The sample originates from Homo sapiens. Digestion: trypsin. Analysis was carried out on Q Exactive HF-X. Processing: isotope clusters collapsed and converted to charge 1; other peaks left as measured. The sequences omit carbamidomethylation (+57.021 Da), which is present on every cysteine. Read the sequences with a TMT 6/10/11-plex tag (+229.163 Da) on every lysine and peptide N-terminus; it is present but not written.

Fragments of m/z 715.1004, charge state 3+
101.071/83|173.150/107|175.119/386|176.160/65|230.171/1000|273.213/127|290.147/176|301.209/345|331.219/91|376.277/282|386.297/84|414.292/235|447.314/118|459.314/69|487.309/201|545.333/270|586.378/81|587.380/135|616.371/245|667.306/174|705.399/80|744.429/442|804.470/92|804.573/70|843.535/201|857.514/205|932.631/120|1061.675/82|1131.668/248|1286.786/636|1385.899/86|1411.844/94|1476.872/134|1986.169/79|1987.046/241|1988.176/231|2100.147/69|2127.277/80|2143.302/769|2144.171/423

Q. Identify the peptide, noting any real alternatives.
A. AIMAQLPQEQKAK [high]

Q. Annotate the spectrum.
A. 376.277 = y1+ +K, 447.314 = y2+ +A, 804.573 = y3+ +K, 932.631 = y4+ +Q, 1061.675 = y5+ +E, 1286.786 = y7+ +PQ, 301.209 = b1+ +A, 414.292 = b2+ +I, 545.333 = b3+ +M, 616.371 = b4+ +A, 744.429 = b5+ +Q, 857.514 = b6+ +L, 273.213 = a1+, 386.297 = a2+, 2143.302 = prec+, 101.071 = immonium Q, 230.171 = whole tag

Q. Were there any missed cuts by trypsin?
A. 1; cleavage was missed after K11.